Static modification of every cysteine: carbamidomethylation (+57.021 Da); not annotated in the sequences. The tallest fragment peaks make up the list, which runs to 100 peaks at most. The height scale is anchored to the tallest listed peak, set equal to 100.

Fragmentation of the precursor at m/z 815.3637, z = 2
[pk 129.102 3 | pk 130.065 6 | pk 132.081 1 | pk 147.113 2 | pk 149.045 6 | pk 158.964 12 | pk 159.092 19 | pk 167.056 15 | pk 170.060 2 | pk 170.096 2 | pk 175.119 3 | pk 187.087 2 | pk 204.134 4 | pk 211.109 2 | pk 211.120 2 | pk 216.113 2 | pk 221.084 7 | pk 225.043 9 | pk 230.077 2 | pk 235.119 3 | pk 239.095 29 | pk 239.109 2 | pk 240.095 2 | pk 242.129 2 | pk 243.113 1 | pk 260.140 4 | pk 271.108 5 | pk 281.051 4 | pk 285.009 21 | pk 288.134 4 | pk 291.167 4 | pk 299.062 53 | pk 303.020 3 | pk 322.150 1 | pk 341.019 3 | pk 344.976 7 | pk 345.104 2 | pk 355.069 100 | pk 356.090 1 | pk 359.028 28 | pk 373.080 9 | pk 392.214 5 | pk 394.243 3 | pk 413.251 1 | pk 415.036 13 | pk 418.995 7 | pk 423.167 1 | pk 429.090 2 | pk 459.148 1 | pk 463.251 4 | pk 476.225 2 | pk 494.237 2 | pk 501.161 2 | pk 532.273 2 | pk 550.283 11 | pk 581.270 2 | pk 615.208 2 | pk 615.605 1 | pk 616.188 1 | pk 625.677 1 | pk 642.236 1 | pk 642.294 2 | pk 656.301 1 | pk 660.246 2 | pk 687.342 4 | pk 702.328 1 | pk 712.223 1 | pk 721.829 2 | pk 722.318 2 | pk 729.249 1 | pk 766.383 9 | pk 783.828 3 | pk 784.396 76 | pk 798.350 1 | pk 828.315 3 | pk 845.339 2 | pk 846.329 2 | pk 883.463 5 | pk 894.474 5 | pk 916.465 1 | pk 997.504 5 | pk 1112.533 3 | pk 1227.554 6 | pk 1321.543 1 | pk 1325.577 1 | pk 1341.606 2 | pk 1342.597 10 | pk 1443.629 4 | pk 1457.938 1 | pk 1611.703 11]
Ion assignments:
m/z 147.11: y_1 +K
m/z 204.13: y_2 +G
m/z 291.17: y_3 +S
m/z 392.21: y_4 +T
m/z 463.25: y_5 +A
m/z 550.28: y_6 +S
m/z 687.34: y_7 +H
m/z 784.40: y_8 +P
m/z 883.46: y_9 +V
m/z 997.50: y_10 +N
m/z 1112.53: y_11 +D
m/z 1227.55: y_12 +D
m/z 1342.60: y_13 +N[Deamidated]
m/z 1443.63: y_14 +T
m/z 722.32: y_14(2+)
m/z 288.13: b_2 +WT
m/z 846.33: b_7
m/z 129.10: y_1-H2O
m/z 532.27: y_6-H2O
m/z 766.38: y_8-H2O
m/z 501.16: b_4-NH3
m/z 615.21: b_5-H2O
m/z 616.19: b_5-NH3
m/z 729.25: b_6-H2O
m/z 828.32: b_7-H2O
m/z 1321.54: b_12-H2O
m/z 260.14: a_2
m/z 322.15: int PHS
m/z 345.10: int DDN
m/z 494.24: int PHSAT
m/z 581.27: int PHSATS
m/z 159.09: immonium W
Proposed peptide: WTN[Deamidated]DDNVPHSATSGK
Conf.: firm
PTMs: deamidation on N3
Molecular formula: C68H100N20O27
Monoisotopic mass: 1628.7067 Da
Precursor mass error: +3.8 ppm
Intensity explained: 33%
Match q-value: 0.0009
Source protein: Blue (Type 1) copper domain-containing protein (NVIE_029580, A0A060HUZ2)
Protein positions: 105-119
Organism: Nitrososphaera viennensis
Order not fixed by the main ion series: none

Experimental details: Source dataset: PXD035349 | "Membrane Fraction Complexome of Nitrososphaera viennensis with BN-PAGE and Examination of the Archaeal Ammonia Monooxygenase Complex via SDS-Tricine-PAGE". Organism: Nitrososphaera viennensis EN76. Conditions of this sample: strain: EN76; material: membrane fraction; medium: freshwater medium with ammonium chloride and pyruvate; setting: continuous bioreactor culture; extract: n-dodecyl-beta-D-maltoside solubilised membrane proteins, gel bands. Proteolysis was carried out with trypsin. The spectra were recorded on Q Exactive HF. Fragments with a clear isotope pattern were recalculated as singly charged ions.